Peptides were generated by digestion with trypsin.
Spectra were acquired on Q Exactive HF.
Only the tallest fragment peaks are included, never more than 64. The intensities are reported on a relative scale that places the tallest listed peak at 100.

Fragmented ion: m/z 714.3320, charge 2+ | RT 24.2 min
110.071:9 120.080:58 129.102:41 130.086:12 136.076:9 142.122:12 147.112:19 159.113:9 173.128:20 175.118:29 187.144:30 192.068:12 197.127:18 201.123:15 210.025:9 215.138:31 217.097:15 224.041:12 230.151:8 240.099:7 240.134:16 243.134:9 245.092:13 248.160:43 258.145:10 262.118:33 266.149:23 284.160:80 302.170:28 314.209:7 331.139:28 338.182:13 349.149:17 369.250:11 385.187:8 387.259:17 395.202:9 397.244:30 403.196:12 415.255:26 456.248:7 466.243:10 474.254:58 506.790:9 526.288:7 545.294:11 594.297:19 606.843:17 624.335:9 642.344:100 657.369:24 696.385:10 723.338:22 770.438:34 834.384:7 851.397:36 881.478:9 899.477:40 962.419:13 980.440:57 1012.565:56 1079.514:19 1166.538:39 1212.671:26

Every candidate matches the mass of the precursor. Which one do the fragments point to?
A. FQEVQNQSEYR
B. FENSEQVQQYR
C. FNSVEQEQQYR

C, i.e. FNSVEQEQQYR. The b and y ion matches total 2 for A, 5 for B and 12 for C.

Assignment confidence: 99%
Peak annotations: y1 at 175.118, y2 at 338.182, y3 at 466.243, y4 at 594.297, y5 at 723.338, y6 at 851.397, y7 at 980.440, y8 at 1079.514, y9 at 1166.538, b2 at 262.118, b3 at 349.149, b8 at 962.419, b2-NH3 at 245.092, b3-H2O at 331.139, imm F at 120.080, imm Y at 136.076
Likely also present: ITSIIEKPAPETK (2+), giving y1 at 147.112, b2 at 215.138, y2 at 248.160, b3 at 302.170, b4 at 415.255, y4 at 474.254, y5 at 545.294, y6 at 642.344, y7 at 770.438, y8 at 899.477, y9 at 1012.565, y11 at 1212.671